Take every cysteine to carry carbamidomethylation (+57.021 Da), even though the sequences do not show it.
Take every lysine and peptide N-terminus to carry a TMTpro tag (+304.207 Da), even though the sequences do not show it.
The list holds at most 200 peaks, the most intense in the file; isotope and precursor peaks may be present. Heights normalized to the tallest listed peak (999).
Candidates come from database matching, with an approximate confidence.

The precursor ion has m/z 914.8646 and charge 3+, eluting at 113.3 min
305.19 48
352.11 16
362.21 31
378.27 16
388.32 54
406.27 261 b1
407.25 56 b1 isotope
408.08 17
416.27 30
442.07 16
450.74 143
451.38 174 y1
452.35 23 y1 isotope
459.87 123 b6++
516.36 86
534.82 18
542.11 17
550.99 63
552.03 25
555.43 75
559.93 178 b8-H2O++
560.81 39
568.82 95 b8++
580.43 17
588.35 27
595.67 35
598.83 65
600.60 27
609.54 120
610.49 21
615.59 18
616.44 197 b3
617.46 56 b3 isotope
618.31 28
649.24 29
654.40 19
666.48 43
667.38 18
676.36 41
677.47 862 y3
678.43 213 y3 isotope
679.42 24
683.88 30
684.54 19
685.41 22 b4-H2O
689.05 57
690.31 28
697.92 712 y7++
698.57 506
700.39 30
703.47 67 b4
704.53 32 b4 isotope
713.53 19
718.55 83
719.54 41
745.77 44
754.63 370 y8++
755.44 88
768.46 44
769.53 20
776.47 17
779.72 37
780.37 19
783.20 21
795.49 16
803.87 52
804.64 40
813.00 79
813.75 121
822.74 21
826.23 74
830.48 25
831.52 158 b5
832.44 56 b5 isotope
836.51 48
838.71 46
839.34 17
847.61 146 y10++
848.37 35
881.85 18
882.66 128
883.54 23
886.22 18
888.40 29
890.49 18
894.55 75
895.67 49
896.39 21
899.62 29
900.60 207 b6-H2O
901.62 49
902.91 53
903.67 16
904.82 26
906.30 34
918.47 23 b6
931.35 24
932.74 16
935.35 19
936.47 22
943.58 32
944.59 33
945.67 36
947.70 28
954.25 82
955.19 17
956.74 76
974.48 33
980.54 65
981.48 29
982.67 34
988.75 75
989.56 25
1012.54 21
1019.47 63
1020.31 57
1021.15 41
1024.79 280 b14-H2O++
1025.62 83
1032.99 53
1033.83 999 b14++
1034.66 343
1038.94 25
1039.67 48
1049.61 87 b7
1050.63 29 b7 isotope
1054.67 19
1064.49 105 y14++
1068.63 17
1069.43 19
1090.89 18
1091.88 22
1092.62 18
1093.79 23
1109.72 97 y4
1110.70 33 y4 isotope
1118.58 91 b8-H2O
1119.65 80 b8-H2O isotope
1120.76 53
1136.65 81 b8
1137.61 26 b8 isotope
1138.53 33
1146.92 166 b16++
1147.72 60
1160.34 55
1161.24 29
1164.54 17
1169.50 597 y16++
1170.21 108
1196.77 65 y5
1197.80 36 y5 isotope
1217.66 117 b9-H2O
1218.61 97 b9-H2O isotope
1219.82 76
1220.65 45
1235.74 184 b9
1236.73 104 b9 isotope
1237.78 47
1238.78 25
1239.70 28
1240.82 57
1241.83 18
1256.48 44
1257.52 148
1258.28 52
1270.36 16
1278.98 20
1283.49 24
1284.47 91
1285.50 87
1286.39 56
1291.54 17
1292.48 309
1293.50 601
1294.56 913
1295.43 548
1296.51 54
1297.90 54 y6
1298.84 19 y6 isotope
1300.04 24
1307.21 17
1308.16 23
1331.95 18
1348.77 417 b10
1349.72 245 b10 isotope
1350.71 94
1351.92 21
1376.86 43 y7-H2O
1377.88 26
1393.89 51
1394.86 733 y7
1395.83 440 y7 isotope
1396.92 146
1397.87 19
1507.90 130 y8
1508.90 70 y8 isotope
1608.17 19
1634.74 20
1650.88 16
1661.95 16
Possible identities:
- TPLSQSMSVLPTSKPEK	0.99
Molecular formula: C103[13C]21H211N23[15N]6O36S
Calculated monoisotopic mass: 2741.5819 Da
Precursor error: -3.6 ppm
Intensity explained: 51%
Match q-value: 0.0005
Taxon: Homo sapiens
Measured neutral mass: 2741.572 Da
Order taken from the database: P2-L3, P15-E16

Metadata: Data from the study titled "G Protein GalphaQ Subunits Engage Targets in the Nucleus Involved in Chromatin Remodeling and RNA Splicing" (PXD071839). The specimen is from Homo sapiens. The protease here was trypsin. The fragmentation method was CID, and the measurements were made on Orbitrap Fusion. Low-resolution MS/MS; allow 0.5 m/z on fragment masses.